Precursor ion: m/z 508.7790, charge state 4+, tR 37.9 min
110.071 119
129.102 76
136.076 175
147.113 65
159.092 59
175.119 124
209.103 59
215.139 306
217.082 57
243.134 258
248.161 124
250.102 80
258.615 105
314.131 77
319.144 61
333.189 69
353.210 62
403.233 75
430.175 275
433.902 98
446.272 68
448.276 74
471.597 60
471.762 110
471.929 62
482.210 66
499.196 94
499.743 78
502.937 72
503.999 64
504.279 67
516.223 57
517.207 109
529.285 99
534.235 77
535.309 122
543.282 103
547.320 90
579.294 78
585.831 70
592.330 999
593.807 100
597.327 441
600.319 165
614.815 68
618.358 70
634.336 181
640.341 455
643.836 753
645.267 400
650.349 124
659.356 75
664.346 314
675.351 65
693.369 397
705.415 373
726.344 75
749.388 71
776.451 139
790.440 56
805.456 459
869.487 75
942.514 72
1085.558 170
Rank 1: IESEGLRKEDVAIGSSITK
Confidence in the match: 0.99
Runners-up: none in contention
PTMs: none | Formula: C86H150N24O32 | Theoretical neutral mass: 2031.0848 Da | Precursor error: +1.0 ppm | Matched intensity: 39% | Bonds covered: 10 of 18 | Neutral mass: 2031.087 Da
Explained peaks: y1-H2O at 129.10 | y1 at 147.11 | a2 at 215.14 | b2 at 243.13 | y2 at 248.16 | y7++ at 353.21 | y4 at 448.28 | prec-H2O++++ at 504.28 | y5 at 535.31 | b10++ at 579.29 | y6 at 592.33 | y17+++ at 597.33 | y18+++ at 640.34 | b12++ at 664.35 | y7 at 705.42 | y8 at 776.45

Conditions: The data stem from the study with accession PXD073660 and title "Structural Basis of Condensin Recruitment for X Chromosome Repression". Sampled organism(s): Caenorhabditis elegans. Conditions of this sample: treatment: BS3 cross-linking; dose: 0.5 mM BS3; extract: in-gel trypsin digest of cross-linked bands. The proteins had been digested by trypsin. Source instrument: Orbitrap Ascend.